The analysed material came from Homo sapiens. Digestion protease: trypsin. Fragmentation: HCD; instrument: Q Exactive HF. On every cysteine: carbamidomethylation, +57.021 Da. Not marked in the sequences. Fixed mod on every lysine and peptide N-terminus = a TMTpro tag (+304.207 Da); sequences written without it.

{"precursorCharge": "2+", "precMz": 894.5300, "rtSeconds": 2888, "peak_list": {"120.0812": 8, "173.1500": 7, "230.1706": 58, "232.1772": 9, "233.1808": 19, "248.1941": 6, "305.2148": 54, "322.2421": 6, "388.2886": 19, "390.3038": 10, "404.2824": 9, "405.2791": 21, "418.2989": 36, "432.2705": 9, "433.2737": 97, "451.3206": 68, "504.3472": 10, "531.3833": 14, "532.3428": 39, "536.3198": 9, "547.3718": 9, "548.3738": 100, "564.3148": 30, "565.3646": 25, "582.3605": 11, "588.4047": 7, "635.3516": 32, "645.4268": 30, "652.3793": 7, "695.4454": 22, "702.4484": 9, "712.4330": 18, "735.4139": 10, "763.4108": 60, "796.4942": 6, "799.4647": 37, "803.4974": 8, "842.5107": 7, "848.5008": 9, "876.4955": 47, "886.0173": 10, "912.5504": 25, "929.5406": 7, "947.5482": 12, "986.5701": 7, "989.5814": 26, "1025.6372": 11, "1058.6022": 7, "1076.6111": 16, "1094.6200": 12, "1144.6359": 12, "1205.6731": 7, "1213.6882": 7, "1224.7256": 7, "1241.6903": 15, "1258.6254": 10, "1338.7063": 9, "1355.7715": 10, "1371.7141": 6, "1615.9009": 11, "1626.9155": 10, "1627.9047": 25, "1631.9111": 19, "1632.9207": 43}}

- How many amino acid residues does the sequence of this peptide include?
  The peptide is 10 residues long.

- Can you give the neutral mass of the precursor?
  Subtract 1.00728 from the m/z and multiply the result by 2: 1787.045 Da.

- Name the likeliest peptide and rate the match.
  QMAQILSFNK
P(correct): 90%

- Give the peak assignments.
  imm F = 120.0812; whole tag = 305.2148; a1 = 405.2791; b1 = 433.2737; y1 = 451.3206; a2 = 536.3198; b2 = 564.3148; y2 = 565.3646; b3 = 635.3516; y3 = 712.4330; a4 = 735.4139; b4 = 763.4108; y4 = 799.4647; a5 = 848.5008; b5 = 876.4955; precursor-17^2 = 886.0173; y5 = 912.5504; b6 = 989.5814; y6 = 1025.6372; b7-18 = 1058.6022; b7 = 1076.6111; b8-18 = 1205.6731; y8 = 1224.7256; y9 = 1355.7715